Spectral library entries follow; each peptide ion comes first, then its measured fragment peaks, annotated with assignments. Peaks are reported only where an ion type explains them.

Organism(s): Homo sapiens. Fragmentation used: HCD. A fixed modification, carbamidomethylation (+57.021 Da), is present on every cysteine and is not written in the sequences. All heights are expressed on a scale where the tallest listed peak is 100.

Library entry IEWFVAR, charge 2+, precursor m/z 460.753
678.372 <100> (y5)
215.139 <51> (a2)
492.293 <30> (y4)
243.134 <28> (b2)
807.415 <17> (y6)
159.092 <16> (immonium W)
345.224 <13> (y3)
175.119 <7> (y1)
246.156 <6> (y2)
334.155 <4> (WF internal)
331.176 <4> (y5-NH3²⁺)
306.160 <3> (WF-CO internal)
789.404 <3> (y6-H2O)
661.346 <2> (y5-NH3)
120.081 <2> (immonium F)
429.213 <2> (b3)
328.198 <2> (y3-NH3)
433.222 <2> (WFV internal)
229.130 <1> (y2-NH3)
158.092 <1> (y1-NH3)
Certainty: 99%

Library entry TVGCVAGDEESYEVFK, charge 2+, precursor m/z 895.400
173.129 <100> (a2)
1273.557 <63> (y11)
1202.521 <52> (y10)
218.059 <46> (GC internal)
201.123 <44> (b2)
317.128 <31> (VGC internal)
418.175 <22> (b4)
294.181 <22> (y2)
1372.625 <19> (y12)
522.292 <18> (y4)
258.145 <16> (b3)
1589.678 <16> (y14)
393.249 <15> (y3)
772.388 <15> (y6)
390.181 <14> (a4)
232.111 <13> (CV-CO internal)
133.043 <12> (immonium C(cam))
685.356 <11> (y5)
1030.473 <11> (y8)
400.164 <10> (b4-H2O)
1145.497 <10> (y9)
260.106 <9> (CV internal)
147.113 <9> (y1)
380.145 <9> (ESY internal)
388.165 <8> (GCVA internal)
901.433 <8> (y7)
129.102 <7> (y1-H2O)
190.065 <7> (GC-CO internal)
479.215 <6> (SYEV internal)
240.134 <6> (b3-H2O)
130.086 <5> (y1-NH3)
Certainty: 99%

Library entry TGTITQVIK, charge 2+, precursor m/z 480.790
588.373 <100> (y5)
701.455 <51> (y6)
159.077 <34> (b2)
147.113 <33> (y1)
129.102 <26> (y1-H2O)
187.144 <24> (TI-CO internal)
802.510 <23> (y7)
130.087 <20> (y1-NH3)
260.124 <19> (b3)
242.113 <17> (b3-H2O)
131.081 <16> (a2)
859.524 <15> (y8)
392.752 <15> (y7-H2O²⁺)
329.182 <14> (TQV internal)
260.197 <14> (y2)
359.266 <12> (y3)
215.140 <11> (TI internal)
355.197 <7> (b4-H2O)
487.328 <6> (y4)
213.160 <5> (VI internal)
683.374 <5> (b7-H2O)
185.165 <4> (VI-CO internal)
471.786 <4> (precursor-H2O²⁺)
421.264 <4> (y8-H2O²⁺)
242.186 <3> (y2-H2O)
230.114 <3> (TQ internal)
Certainty: 99%